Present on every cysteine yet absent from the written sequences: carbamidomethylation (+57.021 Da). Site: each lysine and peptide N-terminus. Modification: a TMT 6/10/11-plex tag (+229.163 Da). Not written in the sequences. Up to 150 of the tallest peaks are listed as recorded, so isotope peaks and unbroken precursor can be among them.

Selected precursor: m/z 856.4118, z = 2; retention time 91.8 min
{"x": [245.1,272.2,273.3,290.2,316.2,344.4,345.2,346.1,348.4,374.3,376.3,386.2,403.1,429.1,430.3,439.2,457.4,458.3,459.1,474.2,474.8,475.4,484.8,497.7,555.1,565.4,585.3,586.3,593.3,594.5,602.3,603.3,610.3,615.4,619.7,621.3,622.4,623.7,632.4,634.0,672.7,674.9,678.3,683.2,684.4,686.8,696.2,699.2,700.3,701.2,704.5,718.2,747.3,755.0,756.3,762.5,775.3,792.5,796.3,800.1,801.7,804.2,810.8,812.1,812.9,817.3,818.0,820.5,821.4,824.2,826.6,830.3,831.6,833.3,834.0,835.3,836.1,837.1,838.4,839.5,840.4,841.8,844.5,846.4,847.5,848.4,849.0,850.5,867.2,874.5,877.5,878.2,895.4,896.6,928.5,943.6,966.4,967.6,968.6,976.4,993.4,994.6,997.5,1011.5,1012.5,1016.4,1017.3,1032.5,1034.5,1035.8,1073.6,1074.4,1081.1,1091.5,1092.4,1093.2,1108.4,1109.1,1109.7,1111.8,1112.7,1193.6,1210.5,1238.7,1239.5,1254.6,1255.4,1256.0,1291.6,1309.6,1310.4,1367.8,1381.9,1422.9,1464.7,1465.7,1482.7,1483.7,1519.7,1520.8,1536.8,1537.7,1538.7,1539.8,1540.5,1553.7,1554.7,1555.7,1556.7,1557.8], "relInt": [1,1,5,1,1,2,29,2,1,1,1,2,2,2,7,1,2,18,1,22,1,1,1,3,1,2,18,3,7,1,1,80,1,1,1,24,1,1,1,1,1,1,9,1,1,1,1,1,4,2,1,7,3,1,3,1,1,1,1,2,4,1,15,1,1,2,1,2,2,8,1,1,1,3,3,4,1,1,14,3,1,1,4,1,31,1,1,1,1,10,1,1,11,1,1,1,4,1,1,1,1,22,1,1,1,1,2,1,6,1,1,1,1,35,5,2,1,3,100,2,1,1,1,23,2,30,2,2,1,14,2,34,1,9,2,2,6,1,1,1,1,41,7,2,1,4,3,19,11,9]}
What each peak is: y4 at 474.2 | y5 +E at 603.3 | y6 +D at 718.2 | y7 +V at 817.3 | y8 +G at 874.5 | y9 +C at 1034.5 | y10 +G at 1091.5 | y11 +Y at 1254.6 | y12 +L at 1367.8 | b1 +D at 345.2 | b2 +L at 458.3 | b3 +Y at 621.3 | b4 +G at 678.3 | b5 +C at 838.4 | b6 +G at 895.4 | b7 +V at 994.6 | b8 +D at 1109.7 | b9 +E at 1238.7 | b10 +A at 1309.6 | b11 +I at 1422.9 | b12 +D at 1537.7 | y2-NH3 at 273.3 | y3-NH3 at 386.2 | y5-H2O at 585.3 | y6-H2O at 700.3 | a2 at 430.3 | a3 at 593.3 | a7 at 966.4 | p-H2O++ at 847.5 | b2 13C at 459.1 | b3 13C at 622.4 | y6-H2O 13C at 701.2 | b5 13C at 839.5 | b6 13C at 896.6 | y10 13C at 1092.4 | b9 13C at 1239.5 | b12 13C at 1538.7
Peptide: DLYGCGVDEAIDR, confident
Molecular formula: C69[13C]4H115N18[15N]O26S; Precursor error: +0.3 ppm; Bond coverage: 12 of 12; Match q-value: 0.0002; Taxon: Paratrimastix pyriformis; Observed mass: 1710.809 Da; Order not shown by the fragments: none

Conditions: Sample source (organism): Paratrimastix pyriformis. Sample details: material: cells; tmt channels: differential centrifugation subcellular fractions (LOPIT). Proteolysis was carried out with trypsin. The mass spectrometer used was Orbitrap Fusion, with CID as the fragmentation method. Fragments were measured at unit resolution, so match them within 0.5 m/z.